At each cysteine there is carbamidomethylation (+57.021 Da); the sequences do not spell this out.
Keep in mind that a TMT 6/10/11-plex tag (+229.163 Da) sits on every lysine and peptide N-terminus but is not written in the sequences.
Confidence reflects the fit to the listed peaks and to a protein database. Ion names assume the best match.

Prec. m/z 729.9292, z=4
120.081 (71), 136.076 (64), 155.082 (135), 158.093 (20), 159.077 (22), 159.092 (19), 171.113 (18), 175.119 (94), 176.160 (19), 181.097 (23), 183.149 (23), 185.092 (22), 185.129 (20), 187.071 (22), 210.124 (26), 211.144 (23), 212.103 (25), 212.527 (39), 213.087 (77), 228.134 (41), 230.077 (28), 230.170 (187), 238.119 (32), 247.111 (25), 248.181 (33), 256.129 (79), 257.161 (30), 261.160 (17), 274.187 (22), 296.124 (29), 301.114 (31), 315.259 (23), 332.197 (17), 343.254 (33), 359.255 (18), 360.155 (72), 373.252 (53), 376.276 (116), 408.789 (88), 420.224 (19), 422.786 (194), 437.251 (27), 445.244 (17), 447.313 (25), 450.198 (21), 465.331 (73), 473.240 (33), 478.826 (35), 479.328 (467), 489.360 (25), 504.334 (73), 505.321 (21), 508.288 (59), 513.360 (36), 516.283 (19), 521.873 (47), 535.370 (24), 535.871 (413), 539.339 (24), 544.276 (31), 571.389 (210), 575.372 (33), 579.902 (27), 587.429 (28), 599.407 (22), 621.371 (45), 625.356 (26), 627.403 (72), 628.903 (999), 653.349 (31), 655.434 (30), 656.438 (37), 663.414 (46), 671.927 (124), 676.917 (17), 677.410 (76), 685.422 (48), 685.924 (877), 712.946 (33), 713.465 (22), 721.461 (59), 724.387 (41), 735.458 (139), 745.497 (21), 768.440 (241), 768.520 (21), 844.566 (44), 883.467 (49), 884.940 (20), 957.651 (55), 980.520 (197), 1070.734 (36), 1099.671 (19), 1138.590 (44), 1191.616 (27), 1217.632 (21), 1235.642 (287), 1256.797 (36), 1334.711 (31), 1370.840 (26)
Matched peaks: 175.119 is y1, 274.187 is y2, 437.251 is y3, 508.288 is y4, 621.371 is y5, 768.440 is y6, 883.467 is y7, 980.520 is y8, 1138.590 is y10, 1235.642 is y11, 1334.711 is y12, 587.429 is b1, 745.497 is b3, 373.252 is b3²⁺, 844.566 is b4, 422.786 is b4²⁺, 957.651 is b5, 479.328 is b5²⁺, 1070.734 is b6, 535.871 is b6²⁺, 571.389 is b7²⁺, 1256.797 is b8, 628.903 is b8²⁺, 1370.840 is b9, 685.924 is b9²⁺, 735.458 is b10²⁺, 158.093 is y1-NH3, 257.161 is y2-NH3, 420.224 is y3-NH3, 1217.632 is y11-H2O, 676.917 is b9-H2O²⁺, 677.410 is b9-NH3²⁺, 155.082 is PG internal, 159.077 is GT internal, 185.092 is PD-CO internal, 185.129 is LA internal, 187.071 is AD internal, 213.087 is PD internal, 230.077 is DN internal, 238.119 is PGT-H2O internal, 256.129 is PGT internal, 261.160 is FL internal, 301.114 is ADN internal, 332.197 is FLA internal, 360.155 is PDF internal, 473.240 is PDFL internal, 544.276 is PDFLA internal, 120.081 is imm(F), 136.076 is imm(Y), 230.170 is cleaved tag
Best candidate: KGTVLLADNVIVPGTPDFLAYVR (confidence 99%)
Mods: only the fixed ones | Chemical formula: C130[13C]8H224N30[15N]2O36 | Precursor mass error: -0.5 ppm | Observed mass: 2915.688 Da | Order not fixed by the main ion series: G2-T3, G14-T15

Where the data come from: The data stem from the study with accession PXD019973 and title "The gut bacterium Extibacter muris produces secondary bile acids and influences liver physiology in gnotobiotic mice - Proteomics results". The sample was prepared from Mus musculus. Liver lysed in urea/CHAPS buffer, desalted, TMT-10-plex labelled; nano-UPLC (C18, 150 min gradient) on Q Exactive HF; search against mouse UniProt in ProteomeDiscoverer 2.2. Recorded for this sample: material: liver. The sample was digested using trypsin. Instrument | Q Exactive HF.